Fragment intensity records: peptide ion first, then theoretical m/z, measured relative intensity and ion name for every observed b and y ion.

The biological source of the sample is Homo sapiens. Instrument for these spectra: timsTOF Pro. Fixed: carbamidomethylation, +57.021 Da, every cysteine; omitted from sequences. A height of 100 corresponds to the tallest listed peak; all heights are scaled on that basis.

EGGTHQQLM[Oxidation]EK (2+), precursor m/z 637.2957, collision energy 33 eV
• 423.191 (100) <y3>
• 482.199 (34) <b5>
• 610.258 (39) <b6>
• 738.317 (71) <b7>
• 792.392 (64) <y6>
• 851.401 (53) <b8>
• 929.451 (77) <y7>

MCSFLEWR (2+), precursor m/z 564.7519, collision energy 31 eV
• 361.198 (24) <y2>
• 379.110 (10) <b3>
• 490.241 (40) <y3>
• 603.325 (39) <y4>
• 750.393 (51) <y5>
• 837.425 (100) <y6>
• 997.456 (34) <y7>

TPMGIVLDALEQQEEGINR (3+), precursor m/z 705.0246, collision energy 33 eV
• 459.267 (31) <y4>
• 487.239 (72) <y8^2+>
• 500.254 (29) <b5>
• 588.310 (100) <y5>
• 599.322 (35) <b6>
• 712.406 (49) <b7>
• 717.353 (38) <y6>
• 827.433 (30) <b8>
• 845.411 (32) <y7>
• 898.470 (31) <b9>
• 973.470 (58) <y8>
• 1011.554 (37) <b10>
• 1102.512 (24) <y9>
• 1286.634 (15) <y11>

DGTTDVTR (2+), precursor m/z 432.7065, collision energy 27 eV
• 276.167 (44) <y2>
• 375.235 (100) <y3>
• 490.262 (86) <y4>
• 591.310 (73) <y5>
• 692.357 (46) <y6>

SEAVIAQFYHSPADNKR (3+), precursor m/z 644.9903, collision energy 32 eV
• 288.119 (83) <b3>
• 544.268 (100) <y9^2+>
• 700.374 (72) <y6>
• 717.350 (38) <y12^2+>
• 787.406 (41) <y7>
• 823.426 (85) <y14^2+>
• 858.944 (47) <y15^2+>
• 924.465 (21) <y8>
• 1087.528 (83) <y9>

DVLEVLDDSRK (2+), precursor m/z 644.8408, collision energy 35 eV
• 328.187 (27) <b3>
• 390.246 (37) <y3>
• 457.229 (26) <b4>
• 505.273 (39) <y4>
• 556.298 (24) <b5>
• 620.300 (38) <y5>
• 733.384 (100) <y6>
• 832.452 (66) <y7>
• 961.495 (37) <y8>
• 1074.579 (33) <y9>

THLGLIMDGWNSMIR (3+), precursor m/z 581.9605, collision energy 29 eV
• 352.198 (56) <b3>
• 409.219 (28) <b4>
• 419.243 (60) <y3>
• 506.276 (100) <y4>
• 522.303 (43) <b5>
• 620.318 (29) <y5>
• 635.388 (75) <b6>
• 766.428 (42) <b7>
• 806.398 (52) <y6>
• 863.419 (36) <y7>
• 881.455 (37) <b8>
• 938.476 (38) <b9>
• 978.446 (63) <y8>
• 1109.487 (28) <y9>
• 1124.556 (23) <b10>

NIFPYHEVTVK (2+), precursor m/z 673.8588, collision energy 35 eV
• 228.134 (51) <b2>
• 347.229 (34) <y3>
• 375.203 (65) <b3>
• 575.340 (36) <y5>
• 712.399 (28) <y6>
• 875.462 (100) <y7>
• 972.515 (28) <y8>
• 1101.536 (29) <b9>
• 1119.583 (45) <y9>

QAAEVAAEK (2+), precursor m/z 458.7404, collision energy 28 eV
• 347.193 (72) <y3>
• 418.230 (61) <y4>
• 517.298 (82) <y5>
• 641.325 (100) <b7>
• 646.341 (60) <y6>
• 717.378 (93) <y7>

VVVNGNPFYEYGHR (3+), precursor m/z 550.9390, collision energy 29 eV
• 412.255 (13) <b4>
• 532.263 (25) <y4>
• 534.749 (51) <y8^2+>
• 583.320 (12) <b6>
• 591.770 (32) <y9^2+>
• 620.281 (21) <y10^2+>
• 661.305 (47) <y5>
• 726.836 (24) <y12^2+>
• 776.371 (31) <y13^2+>
• 824.369 (80) <y6>
• 827.441 (24) <b8>
• 971.437 (16) <y7>
• 1068.490 (100) <y8>
• 1182.533 (14) <y9>
• 1239.554 (2) <y10>
• 1353.597 (13) <y11>

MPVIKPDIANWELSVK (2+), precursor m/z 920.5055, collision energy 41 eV
• 328.169 (81) <b3>
• 441.253 (83) <b4>
• 569.348 (79) <b5>
• 575.340 (51) <y5>
• 666.401 (100) <b6>
• 781.428 (50) <b7>
• 1174.610 (50) <y10>
• 1271.663 (56) <y11>
• 1399.758 (34) <y12>
• 1512.842 (10) <y13>

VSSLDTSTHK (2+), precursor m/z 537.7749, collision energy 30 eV
• 385.219 (100) <y3>
• 573.299 (67) <y5>
• 688.326 (66) <y6>
• 690.330 (67) <b7>
• 801.410 (72) <y7>
• 888.442 (86) <y8>
• 928.437 (62) <b9>
• 975.474 (82) <y9>